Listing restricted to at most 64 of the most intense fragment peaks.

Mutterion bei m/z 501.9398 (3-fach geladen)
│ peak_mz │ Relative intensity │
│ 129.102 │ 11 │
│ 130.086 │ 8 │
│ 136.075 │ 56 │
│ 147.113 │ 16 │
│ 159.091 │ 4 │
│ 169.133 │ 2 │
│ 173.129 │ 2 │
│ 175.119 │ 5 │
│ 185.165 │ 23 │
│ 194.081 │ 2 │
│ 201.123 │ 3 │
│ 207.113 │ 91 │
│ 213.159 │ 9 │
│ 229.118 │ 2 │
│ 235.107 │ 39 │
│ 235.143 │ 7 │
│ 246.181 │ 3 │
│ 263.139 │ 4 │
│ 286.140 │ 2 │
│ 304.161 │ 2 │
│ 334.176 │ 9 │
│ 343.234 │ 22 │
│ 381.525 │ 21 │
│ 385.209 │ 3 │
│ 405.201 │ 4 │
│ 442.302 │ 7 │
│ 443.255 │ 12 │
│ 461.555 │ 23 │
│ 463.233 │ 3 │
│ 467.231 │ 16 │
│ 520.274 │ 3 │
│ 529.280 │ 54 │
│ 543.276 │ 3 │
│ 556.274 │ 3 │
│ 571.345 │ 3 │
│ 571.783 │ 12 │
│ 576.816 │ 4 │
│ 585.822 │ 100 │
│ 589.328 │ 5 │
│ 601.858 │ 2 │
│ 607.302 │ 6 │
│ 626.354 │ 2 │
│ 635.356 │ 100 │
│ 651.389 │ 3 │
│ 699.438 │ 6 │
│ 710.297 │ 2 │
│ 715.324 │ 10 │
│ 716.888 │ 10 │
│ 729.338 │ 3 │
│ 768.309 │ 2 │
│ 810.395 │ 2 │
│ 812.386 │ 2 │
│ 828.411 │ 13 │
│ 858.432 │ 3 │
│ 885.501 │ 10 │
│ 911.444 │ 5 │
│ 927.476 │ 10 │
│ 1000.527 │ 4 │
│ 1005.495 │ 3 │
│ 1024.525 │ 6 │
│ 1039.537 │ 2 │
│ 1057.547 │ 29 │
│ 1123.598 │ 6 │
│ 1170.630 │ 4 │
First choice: AYVLGDGEKEVPVK (near certain, 99%)
Chemical formula: C68H110N16O22
Monoisotopic mass: 1502.7981 Da
Mass error: -0.3 ppm
Explained intensity: 78%
Bonds covered: 12 of 13
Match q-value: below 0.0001
Protein match: Hydratase (WMQ36_20345, A0ABV1DDU5)
Position in protein: 726-739
Species: Enterocloster hominis
Measured neutral mass: 1502.798 Da
Stretches of unproven order: G7-E8
Marked peaks: {"y1-18": 129.102, "y1-17": 130.086, "imm Y": 136.075, "y1": 147.113, "internal VL-28": 185.165, "internal EV-28": 201.123, "a2": 207.113, "internal VL": 213.159, "internal EV": 229.118, "b2": 235.107, "internal YV-28": 235.143, "y2": 246.181, "internal YV": 263.139, "internal LGD": 286.140, "b3": 334.176, "y3": 343.234, "internal VLGD": 385.209, "y4": 442.302, "y8^2": 443.255, "y10-18^2": 520.274, "y10^2": 529.280, "y5": 571.345, "y11-18^2": 576.816, "y11^2": 585.822, "y12-18^2": 626.354, "y12^2": 635.356, "y6": 699.438, "y13^2": 716.888, "y8": 885.501, "y9": 1000.527, "y10-18": 1039.537, "y10": 1057.547, "y11": 1170.630}

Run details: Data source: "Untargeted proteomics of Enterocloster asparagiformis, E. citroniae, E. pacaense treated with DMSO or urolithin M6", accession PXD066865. Recorded for this sample: material: cell lysate; treatment: vehicle (DMSO); time: 4 h. Cleaved with trypsin. Which instrument? Orbitrap Fusion.